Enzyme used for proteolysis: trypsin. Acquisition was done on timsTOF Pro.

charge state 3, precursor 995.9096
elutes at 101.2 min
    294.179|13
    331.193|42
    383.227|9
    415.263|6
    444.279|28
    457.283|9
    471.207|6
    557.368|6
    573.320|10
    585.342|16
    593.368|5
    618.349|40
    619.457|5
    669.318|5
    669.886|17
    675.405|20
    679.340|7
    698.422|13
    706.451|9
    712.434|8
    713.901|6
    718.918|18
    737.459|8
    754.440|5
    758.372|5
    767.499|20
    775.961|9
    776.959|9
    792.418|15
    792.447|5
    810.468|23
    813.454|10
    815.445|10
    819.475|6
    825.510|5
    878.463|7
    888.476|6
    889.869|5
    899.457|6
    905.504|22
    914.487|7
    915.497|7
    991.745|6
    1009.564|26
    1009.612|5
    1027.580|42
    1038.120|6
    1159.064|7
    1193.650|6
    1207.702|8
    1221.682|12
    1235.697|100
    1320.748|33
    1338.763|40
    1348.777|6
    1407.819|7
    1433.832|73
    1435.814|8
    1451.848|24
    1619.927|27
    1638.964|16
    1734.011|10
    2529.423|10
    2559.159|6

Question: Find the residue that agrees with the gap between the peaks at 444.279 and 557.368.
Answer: Here the gap is 113.089, a match for leucine or isoleucine (L/I) with its residue mass of 113.084.

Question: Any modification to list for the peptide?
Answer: None.

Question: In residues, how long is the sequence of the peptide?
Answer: The peptide has 27 residues.

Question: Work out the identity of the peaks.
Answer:
- 1235.697: y11
- 1433.832: b13-H2O
- 1027.580: b9
- 331.193: y3
- 1338.763: b12
- 618.349: y11^2
- 1320.748: b12-H2O
- 444.279: y4
- 1619.927: b15-H2O
- 1009.564: b9-H2O
- 1451.848: b13
- 767.499: y7
- 585.342: b5
- 698.422: b6
- 813.454: b7
- 1734.011: b16-NH3
- 2529.423: y23
- 457.283: b4
- 1435.814: y13
- 679.340: int PENQPL
- 915.497: b8+i
- 914.487: b8
- 1348.777: y12
- 557.368: y5
- 1009.612: y9

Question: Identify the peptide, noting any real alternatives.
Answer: {"VIMLQLDTLPLTLVSLPENQPLLIPSK": 0.99}

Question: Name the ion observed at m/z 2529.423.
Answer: mz=2529.423; ion=y23; description=the last 23 residues (QLDTLPLTLVSLPENQPLLIPSK), charge 1+

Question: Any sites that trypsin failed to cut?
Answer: No.

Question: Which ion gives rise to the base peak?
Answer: m/z 1235.697 = y11; the last 11 residues (PENQPLLIPSK), charge 1+.

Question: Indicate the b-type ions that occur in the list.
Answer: b4, b5, b6, b7, b8, b9, b12 and b13.